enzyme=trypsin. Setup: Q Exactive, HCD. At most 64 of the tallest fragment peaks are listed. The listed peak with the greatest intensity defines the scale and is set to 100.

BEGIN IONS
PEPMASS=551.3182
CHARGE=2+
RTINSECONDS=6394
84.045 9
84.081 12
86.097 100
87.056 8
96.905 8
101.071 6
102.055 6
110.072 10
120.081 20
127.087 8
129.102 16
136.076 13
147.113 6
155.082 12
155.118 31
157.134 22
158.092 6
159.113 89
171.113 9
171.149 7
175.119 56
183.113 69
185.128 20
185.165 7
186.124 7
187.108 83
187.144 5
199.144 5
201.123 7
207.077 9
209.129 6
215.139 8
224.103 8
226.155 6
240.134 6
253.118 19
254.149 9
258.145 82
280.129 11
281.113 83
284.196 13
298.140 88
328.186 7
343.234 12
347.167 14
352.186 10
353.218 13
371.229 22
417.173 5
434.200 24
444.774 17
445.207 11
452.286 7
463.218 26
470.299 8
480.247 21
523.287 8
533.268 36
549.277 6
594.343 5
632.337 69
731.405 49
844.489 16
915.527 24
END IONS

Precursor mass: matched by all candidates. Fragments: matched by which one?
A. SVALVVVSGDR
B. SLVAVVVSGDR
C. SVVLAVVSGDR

The answer is SVALVVVSGDR, option A.

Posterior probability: 0.99
Fragment annotation: 86.10 = Imm-L/I | 159.11 = a2 | 187.11 = b2 | 258.15 = b3 | 632.34 = y6 | 175.12 = y1 | 731.41 = y7 | 533.27 = y5 | 915.53 = y9 | 434.20 = y4 | 371.23 = b4 | 157.13 = internal-AL-CO | 185.13 = internal-AL | 844.49 = y8 | 347.17 = y3 | 353.22 = b4-H2O | 284.20 = internal-VAL | 343.23 = a4 | 171.11 = internal-VA | 470.30 = b5 | 171.15 = internal-VV-CO | 452.29 = b5-H2O | 158.09 = y1-NH3 | 240.13 = b3-H2O | 199.14 = internal-VV | 417.17 = y4-NH3